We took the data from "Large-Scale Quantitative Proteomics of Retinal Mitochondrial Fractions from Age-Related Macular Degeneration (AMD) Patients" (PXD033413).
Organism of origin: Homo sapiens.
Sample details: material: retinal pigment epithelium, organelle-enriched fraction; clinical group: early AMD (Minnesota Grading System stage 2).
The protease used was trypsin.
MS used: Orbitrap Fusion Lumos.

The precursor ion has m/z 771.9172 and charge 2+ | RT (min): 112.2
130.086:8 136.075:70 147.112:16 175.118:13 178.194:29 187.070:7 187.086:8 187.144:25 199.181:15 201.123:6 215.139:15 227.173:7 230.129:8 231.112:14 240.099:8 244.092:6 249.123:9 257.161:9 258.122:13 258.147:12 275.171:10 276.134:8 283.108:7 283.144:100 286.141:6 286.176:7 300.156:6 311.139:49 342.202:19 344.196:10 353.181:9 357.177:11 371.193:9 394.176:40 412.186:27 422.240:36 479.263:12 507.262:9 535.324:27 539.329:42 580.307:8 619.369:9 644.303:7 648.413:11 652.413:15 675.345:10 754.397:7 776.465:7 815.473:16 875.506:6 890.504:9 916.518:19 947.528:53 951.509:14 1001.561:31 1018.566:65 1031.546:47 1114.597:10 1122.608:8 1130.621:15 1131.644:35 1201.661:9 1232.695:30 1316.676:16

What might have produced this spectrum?
#1 YFTLAGNQLLFQK 99%

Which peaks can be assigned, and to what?
147.11: y1
275.17: y2
422.24: y3
535.32: y4
776.47: y6
890.50: y7
947.53: y8
1018.57: y9
1131.64: y10
1232.70: y11
311.14: b2
412.19: b3
130.09: y1-NH3
257.16: y2-H2O
258.15: y2-NH3
394.18: b3-H2O
507.26: b4-H2O
283.14: a2
187.14: internal-TL-CO
199.18: internal-LL-CO
215.14: internal-TL
227.17: internal-LL
231.11: internal-FT-H2O
249.12: internal-FT
276.13: internal-FQ
286.18: internal-TLA
136.08: immonium Y

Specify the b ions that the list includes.
b2 and b3.